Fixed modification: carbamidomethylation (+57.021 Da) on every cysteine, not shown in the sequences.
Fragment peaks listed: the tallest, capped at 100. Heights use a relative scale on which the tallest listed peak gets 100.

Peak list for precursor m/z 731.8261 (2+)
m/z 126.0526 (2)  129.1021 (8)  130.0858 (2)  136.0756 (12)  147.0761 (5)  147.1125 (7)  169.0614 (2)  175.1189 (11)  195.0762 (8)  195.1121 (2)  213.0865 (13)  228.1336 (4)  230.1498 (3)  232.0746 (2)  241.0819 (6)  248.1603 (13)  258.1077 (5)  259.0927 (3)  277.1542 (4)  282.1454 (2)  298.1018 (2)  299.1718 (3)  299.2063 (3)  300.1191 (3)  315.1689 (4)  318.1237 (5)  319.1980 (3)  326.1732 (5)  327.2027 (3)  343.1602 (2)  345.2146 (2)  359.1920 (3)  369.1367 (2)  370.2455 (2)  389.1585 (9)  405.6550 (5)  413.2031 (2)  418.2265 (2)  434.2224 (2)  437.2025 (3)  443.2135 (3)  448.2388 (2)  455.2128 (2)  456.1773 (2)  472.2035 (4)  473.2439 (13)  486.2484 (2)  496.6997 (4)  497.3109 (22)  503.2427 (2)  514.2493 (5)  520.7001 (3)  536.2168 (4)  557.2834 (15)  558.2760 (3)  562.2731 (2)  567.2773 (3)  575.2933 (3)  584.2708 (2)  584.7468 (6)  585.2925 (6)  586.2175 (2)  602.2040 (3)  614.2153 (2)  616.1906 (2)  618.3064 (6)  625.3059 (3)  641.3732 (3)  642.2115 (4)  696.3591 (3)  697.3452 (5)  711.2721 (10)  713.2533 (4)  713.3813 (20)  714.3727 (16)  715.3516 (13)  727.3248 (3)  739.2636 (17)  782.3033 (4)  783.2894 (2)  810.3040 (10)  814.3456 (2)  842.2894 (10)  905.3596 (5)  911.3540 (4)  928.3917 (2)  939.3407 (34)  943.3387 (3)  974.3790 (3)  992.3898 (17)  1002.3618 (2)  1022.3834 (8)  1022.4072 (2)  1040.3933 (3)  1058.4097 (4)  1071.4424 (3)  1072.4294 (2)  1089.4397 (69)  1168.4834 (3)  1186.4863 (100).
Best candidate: YIPPSCCHAETK
Match confidence: near certain, 99%
PTMs: only the fixed ones
Molecular formula: C62H95N17O20S2
Intensity explained: 44%
Observed mass: 1461.638 Da
Order not shown by the fragments: Y1-I2, A9-E10
Explained peaks:
m/z 129.1021: y1-18
m/z 130.0858: y1-17
m/z 136.0756: Y immonium
m/z 147.1125: y1
m/z 230.1498: y2-18
m/z 248.1603: y2
m/z 277.1542: b2
m/z 282.1454: int PPS
m/z 359.1920: y3-18
m/z 448.2388: y4
m/z 496.6997: y8^2+
m/z 536.2168: y9-18^2+
m/z 584.7468: y10-18^2+
m/z 585.2925: y5
m/z 602.2040: int PPSCC
m/z 642.2115: int PSCCH
m/z 727.3248: y6-18
m/z 739.2636: int PPSCCH
m/z 905.3596: y7
m/z 974.3790: y8-18
m/z 992.3898: y8
m/z 1071.4424: y9-18
m/z 1089.4397: y9
m/z 1168.4834: y10-18
m/z 1186.4863: y10

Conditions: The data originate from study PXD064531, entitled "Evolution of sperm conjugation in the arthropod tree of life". Sample details: organism: Cuerna striata; material: spermatostyles (pooled from several males); extract: SDS-PAGE gel slice, in-gel tryptic digest; fraction: gel slice 2. The digestion used trypsin. The instrument was Orbitrap Fusion Lumos.